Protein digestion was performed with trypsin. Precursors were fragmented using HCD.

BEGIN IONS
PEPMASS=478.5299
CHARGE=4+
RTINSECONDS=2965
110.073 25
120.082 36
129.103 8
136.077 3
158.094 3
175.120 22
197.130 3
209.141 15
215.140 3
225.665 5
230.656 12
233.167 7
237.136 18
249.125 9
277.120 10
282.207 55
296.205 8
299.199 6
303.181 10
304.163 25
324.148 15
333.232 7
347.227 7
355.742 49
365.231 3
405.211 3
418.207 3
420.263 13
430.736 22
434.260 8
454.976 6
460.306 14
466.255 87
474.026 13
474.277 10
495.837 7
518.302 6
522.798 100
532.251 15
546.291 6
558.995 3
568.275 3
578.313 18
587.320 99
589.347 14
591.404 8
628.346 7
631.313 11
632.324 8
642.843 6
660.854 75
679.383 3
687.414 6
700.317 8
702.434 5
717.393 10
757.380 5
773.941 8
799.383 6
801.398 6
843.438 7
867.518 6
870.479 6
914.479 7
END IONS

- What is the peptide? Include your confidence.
  HVKLLFEIASARIEER, 0.99

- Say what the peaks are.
  H immonium at 110.07, F immonium at 120.08, y1-NH3 at 158.09, y1 at 175.12, a2 at 209.14, b4-H2O^2+ at 230.66, b2 at 237.14, int(FE-CO) at 249.13, int(FE) at 277.12, b5^2+ at 296.21, y2 at 304.16, b3-H2O at 347.23, b3 at 365.23, y7^2+ at 430.74, b7^2+ at 434.26, b4-H2O at 460.31, y8^2+ at 466.26, precursor-H2O^4+ at 474.03, precursor-NH3^4+ at 474.28, y9^2+ at 522.80, y4 at 546.29, y14^3+ at 559.00, y10-H2O^2+ at 578.31, y10^2+ at 587.32, b5 at 591.40, y11^2+ at 660.85, y12^2+ at 717.39, y13^2+ at 773.94, y7-NH3 at 843.44, b7 at 867.52, y8-NH3 at 914.48

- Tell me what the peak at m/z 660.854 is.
  That's y11^2+ at m/z 660.854, in other words the last 11 residues (FEIASARIEER), charge 2+.

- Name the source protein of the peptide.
  Sorting nexin-20 (SNX20, Q7Z614), residues 73 to 88.

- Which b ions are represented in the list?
  b2, b3, b5 and b7.